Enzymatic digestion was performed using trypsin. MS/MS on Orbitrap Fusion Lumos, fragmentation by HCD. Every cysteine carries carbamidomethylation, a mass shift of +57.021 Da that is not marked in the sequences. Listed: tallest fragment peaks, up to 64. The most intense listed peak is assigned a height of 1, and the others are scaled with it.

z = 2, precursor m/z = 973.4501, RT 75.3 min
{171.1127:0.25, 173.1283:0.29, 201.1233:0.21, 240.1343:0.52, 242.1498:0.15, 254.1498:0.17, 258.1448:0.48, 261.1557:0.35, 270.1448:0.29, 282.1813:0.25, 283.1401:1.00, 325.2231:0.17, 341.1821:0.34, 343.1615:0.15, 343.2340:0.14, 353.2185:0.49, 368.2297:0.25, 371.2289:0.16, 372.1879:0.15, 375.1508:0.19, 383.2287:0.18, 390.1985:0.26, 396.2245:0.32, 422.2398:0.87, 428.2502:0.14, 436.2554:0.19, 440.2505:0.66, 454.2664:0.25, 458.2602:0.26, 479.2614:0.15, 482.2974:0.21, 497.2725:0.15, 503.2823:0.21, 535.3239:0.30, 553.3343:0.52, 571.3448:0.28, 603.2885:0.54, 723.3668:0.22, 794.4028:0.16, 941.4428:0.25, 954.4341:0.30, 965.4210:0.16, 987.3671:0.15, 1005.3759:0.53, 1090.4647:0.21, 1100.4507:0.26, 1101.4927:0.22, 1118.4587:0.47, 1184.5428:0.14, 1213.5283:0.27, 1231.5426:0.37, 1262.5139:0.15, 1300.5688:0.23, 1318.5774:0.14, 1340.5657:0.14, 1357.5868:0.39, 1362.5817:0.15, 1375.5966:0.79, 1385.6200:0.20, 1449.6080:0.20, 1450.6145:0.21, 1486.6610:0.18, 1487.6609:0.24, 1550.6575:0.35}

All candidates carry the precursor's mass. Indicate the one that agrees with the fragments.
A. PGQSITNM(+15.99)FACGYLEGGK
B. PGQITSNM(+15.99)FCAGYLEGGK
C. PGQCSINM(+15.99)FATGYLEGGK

PGQITSNM(+15.99)FCAGYLEGGK, option B. Matched b and y ions: 8 for A, 12 for B and 5 for C.

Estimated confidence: highly likely, 90%
Interpreted peaks: y3 = 261.16 | b3 = 283.14 | a4 = 368.23 | y4-H2O = 372.19 | y4 = 390.20 | b4 = 396.22 | b5-H2O = 479.26 | b5 = 497.27 | y5 = 503.28 | y7 = 723.37 | y8 = 794.40 | precursor-CH4SO++ = 941.44 | y9 = 954.43 | y11-CH4SO = 1184.54 | y12 = 1362.58 | y13-CH4SO = 1385.62 | y13 = 1449.61 | y13 M+1 = 1450.61 | y14-CH4SO = 1486.66 | y14-CH4SO M+1 = 1487.66 | y14 = 1550.66